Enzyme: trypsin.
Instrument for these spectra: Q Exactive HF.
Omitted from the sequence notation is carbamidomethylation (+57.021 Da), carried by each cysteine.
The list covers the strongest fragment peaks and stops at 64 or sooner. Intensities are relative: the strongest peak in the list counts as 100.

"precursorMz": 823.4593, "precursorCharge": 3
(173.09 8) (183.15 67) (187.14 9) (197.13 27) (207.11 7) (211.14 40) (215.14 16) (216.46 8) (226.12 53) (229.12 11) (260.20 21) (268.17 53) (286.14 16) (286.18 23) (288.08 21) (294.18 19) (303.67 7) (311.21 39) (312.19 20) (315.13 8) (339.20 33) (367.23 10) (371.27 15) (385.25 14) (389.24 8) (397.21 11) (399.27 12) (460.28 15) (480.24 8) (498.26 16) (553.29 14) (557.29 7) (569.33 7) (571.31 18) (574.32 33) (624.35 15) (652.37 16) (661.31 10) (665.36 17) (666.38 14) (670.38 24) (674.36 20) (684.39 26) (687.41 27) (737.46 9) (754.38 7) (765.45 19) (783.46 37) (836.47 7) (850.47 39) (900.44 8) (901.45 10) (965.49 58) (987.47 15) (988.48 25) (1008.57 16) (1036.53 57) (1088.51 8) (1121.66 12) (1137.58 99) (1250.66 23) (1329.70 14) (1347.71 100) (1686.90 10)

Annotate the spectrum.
{"260.20": "y2", "389.24": "y3", "460.28": "y4", "574.32": "y5", "687.41": "y6", "850.47": "y7", "965.49": "y8", "1036.53": "y9", "1137.58": "y10", "1250.66": "y11", "1347.71": "y12", "674.36": "y12(2+)", "215.14": "b2", "286.18": "b3", "684.39": "b7", "783.46": "b8", "1008.57": "b11", "1121.66": "b12", "557.29": "y5-NH3", "670.38": "y6-NH3", "1329.70": "y12-H2O", "665.36": "y12-H2O(2+)", "197.13": "b2-H2O", "268.17": "b3-H2O", "666.38": "b7-H2O", "765.45": "b8-H2O", "187.14": "a2", "173.09": "TA internal", "183.15": "LP-CO internal", "211.14": "LP internal", "226.12": "PAG internal", "229.12": "VE internal", "286.14": "VEG internal", "294.18": "PLT-H2O internal", "312.19": "PLT internal", "315.13": "NAE internal", "339.20": "PAGL internal", "498.26": "PLTAD internal"}

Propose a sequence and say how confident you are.
LTAIVEGVPAGLPLTADYINAELK (confident, 98%)

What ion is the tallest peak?
The peak at m/z 1347.71 comes from y12, that is, the last 12 residues (PLTADYINAELK), charge 1+.

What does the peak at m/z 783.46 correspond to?
Peak at m/z 783.46, assigned b8: the first 8 residues (LTAIVEGV), charge 1+.

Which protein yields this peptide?
Chorismate synthase (aroC, A0AAX1K596), residues 14 to 37.